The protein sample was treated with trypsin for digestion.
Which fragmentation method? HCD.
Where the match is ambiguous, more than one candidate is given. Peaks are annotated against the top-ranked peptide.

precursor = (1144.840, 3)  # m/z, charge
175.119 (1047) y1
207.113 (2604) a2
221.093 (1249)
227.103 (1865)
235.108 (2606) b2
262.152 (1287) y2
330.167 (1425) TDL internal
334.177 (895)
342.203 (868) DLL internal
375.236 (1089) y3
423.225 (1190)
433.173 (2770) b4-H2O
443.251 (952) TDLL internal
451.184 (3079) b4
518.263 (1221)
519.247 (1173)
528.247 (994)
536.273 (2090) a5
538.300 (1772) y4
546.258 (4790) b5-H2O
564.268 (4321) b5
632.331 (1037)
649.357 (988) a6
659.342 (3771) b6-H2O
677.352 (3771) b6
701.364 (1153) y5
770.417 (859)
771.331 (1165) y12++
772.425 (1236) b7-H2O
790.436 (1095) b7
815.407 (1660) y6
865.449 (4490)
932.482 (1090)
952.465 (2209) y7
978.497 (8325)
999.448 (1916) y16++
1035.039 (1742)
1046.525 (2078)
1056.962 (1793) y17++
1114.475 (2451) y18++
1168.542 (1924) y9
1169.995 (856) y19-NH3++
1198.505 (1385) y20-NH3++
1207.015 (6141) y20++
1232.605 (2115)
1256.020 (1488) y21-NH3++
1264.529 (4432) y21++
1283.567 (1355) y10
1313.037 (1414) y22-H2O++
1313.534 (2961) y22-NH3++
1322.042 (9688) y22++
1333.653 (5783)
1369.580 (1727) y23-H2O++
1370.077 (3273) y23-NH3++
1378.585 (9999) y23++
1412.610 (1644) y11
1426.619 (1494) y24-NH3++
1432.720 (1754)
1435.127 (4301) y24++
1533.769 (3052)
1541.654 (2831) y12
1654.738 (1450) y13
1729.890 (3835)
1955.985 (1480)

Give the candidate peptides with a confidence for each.
SFTDLLLDDGQDN(deam)NTQIEEDTDHNYYISR
Confidence: high, 90%
Could also be: SFTDLLLDDGQDNN(deam)TQIEEDTDHNYYISR (very low, 5%)

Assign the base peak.
The peak at m/z 1378.585 is assigned to y23++, which represents the last 23 residues (LDDGQDNNTQIEEDTDHNYYISR), charge 2+.

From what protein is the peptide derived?
Plexin domain-containing protein 2 (PLXDC2, Q6UX71), residues 91 to 119.

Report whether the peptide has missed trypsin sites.
There are none.

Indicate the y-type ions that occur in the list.
y1, y2, y3, y4, y5, y6, y7, y9, y10, y11, y12, y13, y16, y17, y18, y20, y21, y22, y23 and y24.